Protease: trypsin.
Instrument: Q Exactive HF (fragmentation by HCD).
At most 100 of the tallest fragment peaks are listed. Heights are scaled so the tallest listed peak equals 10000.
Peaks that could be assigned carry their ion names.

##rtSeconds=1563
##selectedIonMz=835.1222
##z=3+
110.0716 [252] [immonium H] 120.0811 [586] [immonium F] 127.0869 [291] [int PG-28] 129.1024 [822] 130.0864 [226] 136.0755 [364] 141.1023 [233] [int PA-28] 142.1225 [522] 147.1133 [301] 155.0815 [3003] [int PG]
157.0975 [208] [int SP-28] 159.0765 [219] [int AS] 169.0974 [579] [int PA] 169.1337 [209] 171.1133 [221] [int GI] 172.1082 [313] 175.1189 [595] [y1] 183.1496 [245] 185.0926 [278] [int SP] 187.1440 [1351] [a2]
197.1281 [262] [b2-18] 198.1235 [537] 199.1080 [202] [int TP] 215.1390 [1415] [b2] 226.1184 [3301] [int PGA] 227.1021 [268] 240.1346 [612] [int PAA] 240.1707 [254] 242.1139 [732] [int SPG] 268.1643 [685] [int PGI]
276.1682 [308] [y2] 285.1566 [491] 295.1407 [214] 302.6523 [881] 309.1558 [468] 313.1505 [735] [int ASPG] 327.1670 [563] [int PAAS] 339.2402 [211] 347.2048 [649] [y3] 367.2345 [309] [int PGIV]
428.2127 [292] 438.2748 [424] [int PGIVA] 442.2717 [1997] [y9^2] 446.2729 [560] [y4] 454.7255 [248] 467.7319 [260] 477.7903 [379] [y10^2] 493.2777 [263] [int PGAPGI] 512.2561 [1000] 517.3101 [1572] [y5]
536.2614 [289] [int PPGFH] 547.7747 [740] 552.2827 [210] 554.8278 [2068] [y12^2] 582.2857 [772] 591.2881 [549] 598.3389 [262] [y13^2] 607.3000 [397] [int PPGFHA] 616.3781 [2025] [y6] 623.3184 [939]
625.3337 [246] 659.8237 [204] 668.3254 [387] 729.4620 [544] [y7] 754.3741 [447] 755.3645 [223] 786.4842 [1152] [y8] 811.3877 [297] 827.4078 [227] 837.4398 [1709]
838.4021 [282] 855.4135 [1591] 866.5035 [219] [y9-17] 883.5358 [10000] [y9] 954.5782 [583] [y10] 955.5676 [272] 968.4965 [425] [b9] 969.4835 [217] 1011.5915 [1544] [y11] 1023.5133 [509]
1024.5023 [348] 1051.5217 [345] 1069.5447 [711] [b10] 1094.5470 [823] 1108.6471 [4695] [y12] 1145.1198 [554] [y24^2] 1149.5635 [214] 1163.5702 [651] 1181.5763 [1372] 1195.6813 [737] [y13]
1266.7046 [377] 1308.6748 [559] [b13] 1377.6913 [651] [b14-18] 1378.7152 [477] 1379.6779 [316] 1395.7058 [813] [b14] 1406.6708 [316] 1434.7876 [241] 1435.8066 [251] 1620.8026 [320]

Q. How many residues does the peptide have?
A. A total of 26 residues.

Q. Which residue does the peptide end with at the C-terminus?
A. Arginine, symbol R.

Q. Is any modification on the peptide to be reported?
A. No, nothing to report.

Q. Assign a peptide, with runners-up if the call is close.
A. ITPPGFHAFTPAASPGAPGIVAVATR, 99%

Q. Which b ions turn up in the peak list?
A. b2, b9, b10, b13 and b14.

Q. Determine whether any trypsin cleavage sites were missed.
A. Missed cleavages: none.

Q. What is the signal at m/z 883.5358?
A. The ion at m/z 883.5358 is y9, corresponding to the last 9 residues (PGIVAVATR), charge 1+.